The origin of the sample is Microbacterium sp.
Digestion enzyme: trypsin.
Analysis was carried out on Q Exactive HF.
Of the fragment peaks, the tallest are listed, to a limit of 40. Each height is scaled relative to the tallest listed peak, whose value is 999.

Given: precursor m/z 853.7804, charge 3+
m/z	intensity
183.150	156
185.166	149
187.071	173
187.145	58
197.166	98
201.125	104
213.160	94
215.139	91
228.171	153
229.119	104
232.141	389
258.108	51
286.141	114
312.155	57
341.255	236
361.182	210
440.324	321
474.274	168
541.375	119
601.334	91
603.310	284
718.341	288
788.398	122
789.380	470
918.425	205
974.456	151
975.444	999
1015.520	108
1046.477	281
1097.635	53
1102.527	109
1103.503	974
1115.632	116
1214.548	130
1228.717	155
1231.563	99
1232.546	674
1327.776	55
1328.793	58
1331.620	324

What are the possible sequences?
KVIVTKDETTIVEGAGEADQ[Deamidated]IEGR (prob. 98%)

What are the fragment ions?
185.166 → internal VI-28
187.071 → internal EG
187.145 → internal TI-28
201.125 → internal VT
213.160 → internal VI
215.139 → internal TI
228.171 → b2
229.119 → internal VE
232.141 → y2
258.108 → internal EGA
286.141 → internal VEG
341.255 → b3
361.182 → y3
440.324 → b4
474.274 → y4
541.375 → b5
603.310 → y5
718.341 → y6
789.380 → y7
918.425 → y8
975.444 → y9
1046.477 → y10
1097.635 → b10-18
1103.503 → y11
1115.632 → b10
1214.548 → y12-18
1228.717 → b11
1232.546 → y12
1327.776 → b12
1331.620 → y13

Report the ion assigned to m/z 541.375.
At m/z 541.375: b5, corresponding to the first 5 residues (KVIVT), charge 1+.

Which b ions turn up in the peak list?
b2, b3, b4, b5, b10, b11 and b12.

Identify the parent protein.
Chaperonin GroEL (groL1, A0A4Y4B5C9, Microbacterium maritypicum), residues 320 to 343 (other genes whose proteins hold it: 1).

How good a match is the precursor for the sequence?
We calculate m/z 853.7765, so the error is +4.6 ppm.